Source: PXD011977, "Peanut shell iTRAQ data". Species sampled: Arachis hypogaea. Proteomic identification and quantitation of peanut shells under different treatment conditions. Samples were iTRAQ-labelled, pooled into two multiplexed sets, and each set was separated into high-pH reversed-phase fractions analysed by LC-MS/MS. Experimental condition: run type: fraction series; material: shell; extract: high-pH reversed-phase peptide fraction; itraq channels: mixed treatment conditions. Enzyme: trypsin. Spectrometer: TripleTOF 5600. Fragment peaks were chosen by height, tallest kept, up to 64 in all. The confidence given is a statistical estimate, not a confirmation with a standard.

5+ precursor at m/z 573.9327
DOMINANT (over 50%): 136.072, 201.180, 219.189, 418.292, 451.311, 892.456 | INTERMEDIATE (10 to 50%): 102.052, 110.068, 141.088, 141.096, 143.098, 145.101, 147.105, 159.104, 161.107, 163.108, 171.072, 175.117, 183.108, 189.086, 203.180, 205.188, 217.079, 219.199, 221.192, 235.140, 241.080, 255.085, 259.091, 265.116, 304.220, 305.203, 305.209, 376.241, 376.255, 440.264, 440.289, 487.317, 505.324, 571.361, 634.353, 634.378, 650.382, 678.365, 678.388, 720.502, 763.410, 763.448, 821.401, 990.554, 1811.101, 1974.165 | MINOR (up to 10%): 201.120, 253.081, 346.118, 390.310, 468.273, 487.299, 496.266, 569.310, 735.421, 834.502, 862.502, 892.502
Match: [iTRAQ8plex]-ISEEEYVTSIK[iTRAQ8plex]EEIRK[iTRAQ8plex]
Confidence: 0.99
Calculated monoisotopic mass: 2864.6263 Da
Bond coverage: 9 of 15
Order not shown by the fragments: T8-E13, I14-R15
Peak labels:
- 136.07: immonium Y
- 305.21: whole tag
- 418.29: b1
- 451.31: y1
- 487.32: b2-H2O
- 505.32: b2
- 571.36: y9 3+
- 634.38: b3
- 720.50: y3
- 763.41: b4
- 892.46: b5
- 1811.10: y10
- 1974.17: y11